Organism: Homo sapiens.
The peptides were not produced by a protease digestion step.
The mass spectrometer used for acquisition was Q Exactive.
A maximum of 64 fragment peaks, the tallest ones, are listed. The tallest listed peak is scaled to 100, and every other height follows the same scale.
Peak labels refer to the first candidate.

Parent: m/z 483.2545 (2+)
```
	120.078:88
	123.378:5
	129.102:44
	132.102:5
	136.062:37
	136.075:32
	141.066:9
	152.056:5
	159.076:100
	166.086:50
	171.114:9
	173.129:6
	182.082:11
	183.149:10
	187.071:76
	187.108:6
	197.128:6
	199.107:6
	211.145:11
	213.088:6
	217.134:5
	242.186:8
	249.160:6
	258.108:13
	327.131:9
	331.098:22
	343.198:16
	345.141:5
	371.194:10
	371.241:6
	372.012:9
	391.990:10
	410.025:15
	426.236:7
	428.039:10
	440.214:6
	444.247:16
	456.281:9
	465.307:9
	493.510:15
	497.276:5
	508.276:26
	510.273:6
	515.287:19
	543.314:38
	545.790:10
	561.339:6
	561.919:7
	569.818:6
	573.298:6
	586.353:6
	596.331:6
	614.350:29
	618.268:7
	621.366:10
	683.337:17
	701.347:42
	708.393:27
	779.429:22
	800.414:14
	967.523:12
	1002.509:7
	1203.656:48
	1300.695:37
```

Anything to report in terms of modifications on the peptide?
No, none.

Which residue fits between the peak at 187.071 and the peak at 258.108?
The distance between the peaks is 71.037, which fits the residue mass of alanine (A), 71.037.

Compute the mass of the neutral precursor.
Subtract 1.00728 from the m/z and multiply the result by 2: 964.494 Da.

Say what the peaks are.
166.086 y1 +F; 508.276 y4 +KDV; 621.366 y5 +L; 708.393 y6 +S; 779.429 y7 +A; 187.071 b2 +DA; 258.108 b3 +A; 345.141 b4 +S; 701.347 b7 +LKD; 800.414 b8 +V; 327.131 b4-H2O; 440.214 b5-H2O; 683.337 b7-H2O; 159.076 a2; 343.198 KDV internal; 444.247 SLKD internal; 456.281 LKDV internal

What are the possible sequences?
- DAASLKDVF [almost certain]

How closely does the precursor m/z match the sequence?
Theoretical m/z 483.2506; mass error +8.2 ppm.